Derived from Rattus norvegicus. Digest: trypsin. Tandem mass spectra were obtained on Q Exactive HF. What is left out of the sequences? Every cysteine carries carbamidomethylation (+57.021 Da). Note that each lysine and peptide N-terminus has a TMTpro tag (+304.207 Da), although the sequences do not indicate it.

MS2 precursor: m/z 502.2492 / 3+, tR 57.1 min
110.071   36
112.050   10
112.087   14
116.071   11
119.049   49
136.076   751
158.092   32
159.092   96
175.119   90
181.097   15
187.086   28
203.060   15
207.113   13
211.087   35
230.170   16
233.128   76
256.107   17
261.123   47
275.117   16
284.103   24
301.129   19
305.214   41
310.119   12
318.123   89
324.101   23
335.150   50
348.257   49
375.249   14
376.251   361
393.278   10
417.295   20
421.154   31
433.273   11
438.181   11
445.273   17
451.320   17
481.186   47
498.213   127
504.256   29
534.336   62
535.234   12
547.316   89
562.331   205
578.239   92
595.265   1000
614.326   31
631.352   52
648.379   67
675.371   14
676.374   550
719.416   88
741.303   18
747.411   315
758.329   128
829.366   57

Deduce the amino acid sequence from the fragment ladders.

Precursor at m/z 502.2492 and 3+, hence neutral mass 1503.726 Da.

y series, C-terminal residue first, counted from water plus a proton (19.018):
y1 175.119: +156.101 = R
y2 335.150: +160.031 = C(+57.02)
y3 498.213: +163.063 = Y
y4 595.265: +97.052 = P
y5 758.329: +163.064 = Y
y6 829.366: +71.037 = A
Remainder from the last y ion to MH+: 675.37 = unidentified residues

b series read N-terminus first; origin at a proton (1.007):
b1 376.251: +375.244 = A with the terminal +304.21
b2 562.331: +186.080 = W
b3 676.374: +114.043 = N
b4 747.411: +71.037 = A

AWNAYPYCR, calculated mass 1503.725 Da, is the peptide that was matched.

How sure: 99%
Assignments:
112.087: R-NH3 immonium
136.076: Y immonium
158.092: y1-NH3+
159.092: W immonium
175.119: y1+
233.128: internal YP-CO
261.123: internal YP
301.129: internal WN
305.214: tag ion
318.123: y2-NH3+
324.101: internal YC
335.150: y2+
348.257: a1+
376.251: b1+
421.154: internal PYC
481.186: y3-NH3+
498.213: y3+
534.336: a2+
535.234: internal WNAY
562.331: b2+
578.239: y4-NH3+
595.265: y4+
648.379: a3+
676.374: b3+
719.416: a4+
741.303: y5-NH3+
747.411: b4+
758.329: y5+
829.366: y6+